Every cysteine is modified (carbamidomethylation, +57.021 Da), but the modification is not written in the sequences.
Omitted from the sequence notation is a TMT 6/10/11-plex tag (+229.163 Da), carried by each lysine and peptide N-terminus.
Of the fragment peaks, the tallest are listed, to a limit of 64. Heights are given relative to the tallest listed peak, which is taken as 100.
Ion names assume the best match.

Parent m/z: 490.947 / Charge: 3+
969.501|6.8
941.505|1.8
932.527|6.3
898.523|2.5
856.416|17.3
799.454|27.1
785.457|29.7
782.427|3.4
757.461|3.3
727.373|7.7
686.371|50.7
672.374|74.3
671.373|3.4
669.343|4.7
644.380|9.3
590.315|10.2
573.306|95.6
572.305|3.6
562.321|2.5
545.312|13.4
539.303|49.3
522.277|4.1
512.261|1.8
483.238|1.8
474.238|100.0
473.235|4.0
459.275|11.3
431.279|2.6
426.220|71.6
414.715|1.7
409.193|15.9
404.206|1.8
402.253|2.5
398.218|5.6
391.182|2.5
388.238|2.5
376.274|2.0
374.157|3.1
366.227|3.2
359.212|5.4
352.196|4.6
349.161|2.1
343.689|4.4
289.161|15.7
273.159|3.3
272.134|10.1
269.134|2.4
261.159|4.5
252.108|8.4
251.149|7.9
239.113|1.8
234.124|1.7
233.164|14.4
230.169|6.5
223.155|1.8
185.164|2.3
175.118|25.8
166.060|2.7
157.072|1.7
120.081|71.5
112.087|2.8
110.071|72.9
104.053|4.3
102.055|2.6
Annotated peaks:
y1+ +R 175.118
y2+ +N 289.161
y3+ +H 426.220
y4+ +I 539.303
y5+ +F 686.371
y5++ 343.689
y6+ +L 799.454
y7+ +V 898.523
b1+ +E 359.212
b2+ +D 474.238
b3+ +V 573.306
b4+ +V 672.374
b5+ +L 785.457
b6+ +F 932.527
y2-NH3+ 272.134
y3-NH3+ 409.193
y4-NH3+ 522.277
y5-NH3+ 669.343
y6-NH3+ 782.427
a3+ 545.312
a4+ 644.380
a5+ 757.461
int. IH-CO 223.155
int. LF-CO 233.164
int. IH 251.149
int. HN 252.108
int. LF 261.159
int. FIH 398.218
int. FIHN 512.261
immonium E 102.055
immonium H 110.071
immonium R-NH3 112.087
immonium F 120.081
cleaved tag 230.169
Sequence: EDVVLFIHNR (confidence 99%)
Mods: only the fixed ones; Matched intensity: 87%; Cleavages seen: 9 of 9; From protein: Dihydrolipoamide acetyltransferase component of pyruvate dehydrogenase complex (NEMVEDRAFT_v1g90374, A7RQN7); Protein positions: 136-145; Protein's organism: Nematostella vectensis; Observed mass: 1469.819 Da

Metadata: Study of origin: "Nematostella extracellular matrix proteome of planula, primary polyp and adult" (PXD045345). Source species: Nematostella vectensis. Conditions of this sample: material: decellularized mesoglea (extracellular matrix). Digestion protease: trypsin. Analysis was carried out on Q Exactive.